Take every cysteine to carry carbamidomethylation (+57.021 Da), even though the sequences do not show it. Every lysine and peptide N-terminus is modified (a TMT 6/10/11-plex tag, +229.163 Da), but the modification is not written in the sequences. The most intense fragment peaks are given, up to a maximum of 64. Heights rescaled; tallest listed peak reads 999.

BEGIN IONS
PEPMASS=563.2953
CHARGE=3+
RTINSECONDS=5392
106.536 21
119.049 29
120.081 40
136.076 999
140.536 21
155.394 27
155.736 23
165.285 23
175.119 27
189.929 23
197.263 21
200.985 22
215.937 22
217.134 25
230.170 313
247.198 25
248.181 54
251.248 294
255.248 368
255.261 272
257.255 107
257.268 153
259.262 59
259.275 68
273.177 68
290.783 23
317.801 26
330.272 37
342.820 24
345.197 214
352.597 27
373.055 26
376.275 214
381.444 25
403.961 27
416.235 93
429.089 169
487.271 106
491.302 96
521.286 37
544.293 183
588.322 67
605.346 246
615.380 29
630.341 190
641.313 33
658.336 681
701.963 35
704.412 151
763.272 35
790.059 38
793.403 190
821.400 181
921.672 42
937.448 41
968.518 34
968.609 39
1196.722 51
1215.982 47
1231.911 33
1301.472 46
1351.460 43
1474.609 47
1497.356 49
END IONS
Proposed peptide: N(deam)AAGNYYVNDK (99%)
Modifications: deamidation on N1
Formula: C69[13C]8H116N16[15N]2O24
Monoisotopic mass: 1686.8619 Da
Precursor mass error: +1.3 ppm
Matched intensity: 58%
Bonds covered: 10 of 10
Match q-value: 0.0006
Peak labels: immonium Y = 136.08; tag ion = 230.17; b(1) = 345.20; y(1) = 376.28; b(2) = 416.24; b(3) = 487.27; y(2) = 491.30; b(4) = 544.29; y(3)-17 = 588.32; y(3) = 605.35; a(5) = 630.34; b(5)-17 = 641.31; b(5) = 658.34; y(4) = 704.41; a(6) = 793.40; b(6) = 821.40

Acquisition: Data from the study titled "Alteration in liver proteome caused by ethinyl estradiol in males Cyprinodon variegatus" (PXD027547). Species: Cyprinodon variegatus. Sample conditions: run type: fraction series; material: liver; sex: male; TMT mix: 5 ethinyl estradiol 100 ng/L pools and 5 solvent control (DMSO) pools; time: 7 days exposure. Peptides were produced with trypsin as the protease. Note that the instrument was LTQ Orbitrap Elite.